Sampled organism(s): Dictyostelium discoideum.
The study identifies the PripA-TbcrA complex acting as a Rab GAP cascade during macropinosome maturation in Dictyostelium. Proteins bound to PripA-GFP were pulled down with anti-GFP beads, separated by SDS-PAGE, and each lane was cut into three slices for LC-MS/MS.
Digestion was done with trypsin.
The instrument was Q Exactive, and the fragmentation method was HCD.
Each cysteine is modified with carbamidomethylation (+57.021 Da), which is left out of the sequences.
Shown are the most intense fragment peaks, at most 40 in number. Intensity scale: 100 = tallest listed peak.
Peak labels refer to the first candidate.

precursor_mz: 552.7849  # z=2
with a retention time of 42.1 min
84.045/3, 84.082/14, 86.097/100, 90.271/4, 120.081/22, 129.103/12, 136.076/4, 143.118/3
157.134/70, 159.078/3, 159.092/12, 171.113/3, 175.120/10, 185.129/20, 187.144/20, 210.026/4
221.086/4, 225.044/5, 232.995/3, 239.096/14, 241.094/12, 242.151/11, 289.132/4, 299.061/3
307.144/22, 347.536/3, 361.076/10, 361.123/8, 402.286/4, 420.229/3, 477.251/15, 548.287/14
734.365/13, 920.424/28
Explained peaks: 84.045 E-H2O immonium; 84.082 K-NH3 immonium; 86.097 L/I immonium; 129.103 y1-H2O; 143.118 internal LG-CO; 157.134 a2; 159.092 W immonium; 171.113 internal LG; 185.129 b2; 242.151 b3; 289.132 y2-H2O; 307.144 y2; 420.229 y3; 477.251 y4; 548.287 y5; 734.365 y6; 920.424 y8
Peptide matches:
* ALGEWAGLCK	99%
Elemental formula: C49H77N13O14S
Precursor error: +10.7 ppm
Bonds covered: 7 of 9
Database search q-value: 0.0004
Protein match: Small ribosomal subunit protein eS12 (rps12, Q54PX9)
Species: Dictyostelium discoideum
Residues the ladder does not order: A1-L2, C9-K10